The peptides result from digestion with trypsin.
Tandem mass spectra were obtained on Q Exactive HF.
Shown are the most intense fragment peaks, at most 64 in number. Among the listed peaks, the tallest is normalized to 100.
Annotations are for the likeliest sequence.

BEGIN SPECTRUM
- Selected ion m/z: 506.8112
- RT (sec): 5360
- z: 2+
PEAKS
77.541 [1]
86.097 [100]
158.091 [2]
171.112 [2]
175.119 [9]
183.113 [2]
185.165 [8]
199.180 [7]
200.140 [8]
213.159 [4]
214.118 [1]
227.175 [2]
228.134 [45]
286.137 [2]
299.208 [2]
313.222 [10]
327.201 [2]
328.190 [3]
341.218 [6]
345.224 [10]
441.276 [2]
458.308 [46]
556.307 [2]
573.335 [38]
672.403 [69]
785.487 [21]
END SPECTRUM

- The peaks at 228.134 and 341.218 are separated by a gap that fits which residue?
  Gap 113.084: leucine or isoleucine (L/I), residue mass 113.084.

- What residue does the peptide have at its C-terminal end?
  Arginine, R.

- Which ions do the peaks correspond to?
  y1 +R: 175.119
y3 +GL: 345.224
y4 +I: 458.308
y5 +D: 573.335
y6 +V: 672.403
y7 +I: 785.487
b3 +GGL: 228.134
b4 +I: 341.218
y1-NH3: 158.091
y5-NH3: 556.307
y6-NH3^2: 328.190
a3: 200.140
a4: 313.222
int(GL): 171.112
int(IV-CO): 185.165
int(LI-CO): 199.180
int(IV): 213.159
int(LI): 227.175
int(DIG): 286.137
L/I immonium: 86.097

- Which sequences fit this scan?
  #1 GGLIVDIGLR 0.99

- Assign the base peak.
  The m/z 86.097 peak is L/I immonium, meaning the immonium ion of leucine or isoleucine.